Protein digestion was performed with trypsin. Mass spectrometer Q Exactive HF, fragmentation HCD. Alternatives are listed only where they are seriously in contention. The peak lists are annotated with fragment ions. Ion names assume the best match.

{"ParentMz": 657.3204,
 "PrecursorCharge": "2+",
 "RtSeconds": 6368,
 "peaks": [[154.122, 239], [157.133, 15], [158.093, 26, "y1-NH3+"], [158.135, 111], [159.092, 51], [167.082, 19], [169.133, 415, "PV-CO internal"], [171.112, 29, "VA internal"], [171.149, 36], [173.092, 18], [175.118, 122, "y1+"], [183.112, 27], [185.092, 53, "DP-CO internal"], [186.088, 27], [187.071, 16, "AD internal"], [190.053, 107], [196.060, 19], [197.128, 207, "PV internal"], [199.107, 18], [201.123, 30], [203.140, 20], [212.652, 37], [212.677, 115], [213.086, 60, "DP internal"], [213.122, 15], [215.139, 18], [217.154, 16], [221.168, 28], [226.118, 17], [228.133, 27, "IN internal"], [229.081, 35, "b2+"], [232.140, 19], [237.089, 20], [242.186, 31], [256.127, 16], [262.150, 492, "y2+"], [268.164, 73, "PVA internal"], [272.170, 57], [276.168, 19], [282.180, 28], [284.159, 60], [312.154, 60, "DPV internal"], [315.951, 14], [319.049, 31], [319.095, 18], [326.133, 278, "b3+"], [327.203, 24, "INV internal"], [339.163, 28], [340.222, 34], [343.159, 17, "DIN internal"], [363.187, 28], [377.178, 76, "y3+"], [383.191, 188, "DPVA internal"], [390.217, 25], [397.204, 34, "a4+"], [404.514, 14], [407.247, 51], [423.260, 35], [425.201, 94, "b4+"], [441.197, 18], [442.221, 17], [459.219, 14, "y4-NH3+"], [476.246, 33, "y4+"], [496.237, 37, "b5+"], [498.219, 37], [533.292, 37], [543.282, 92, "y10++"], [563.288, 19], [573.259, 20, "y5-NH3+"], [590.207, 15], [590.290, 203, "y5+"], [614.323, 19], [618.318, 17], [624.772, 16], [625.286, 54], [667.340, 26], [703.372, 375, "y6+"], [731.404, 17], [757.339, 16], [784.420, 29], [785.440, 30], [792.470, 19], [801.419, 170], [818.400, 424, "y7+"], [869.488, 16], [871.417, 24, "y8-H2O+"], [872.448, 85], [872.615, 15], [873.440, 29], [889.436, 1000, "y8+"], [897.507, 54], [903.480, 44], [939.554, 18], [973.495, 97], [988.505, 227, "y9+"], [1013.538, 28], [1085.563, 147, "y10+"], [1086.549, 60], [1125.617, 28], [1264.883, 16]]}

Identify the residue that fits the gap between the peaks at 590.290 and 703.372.
Difference 113.082, in line with leucine or isoleucine (L/I) (residue mass 113.084).

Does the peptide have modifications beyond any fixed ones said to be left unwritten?
Yes: acetylation on the N-terminus.

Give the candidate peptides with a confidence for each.
[+42.0106]-ADPVADINVDSR
Assignment confidence: 99%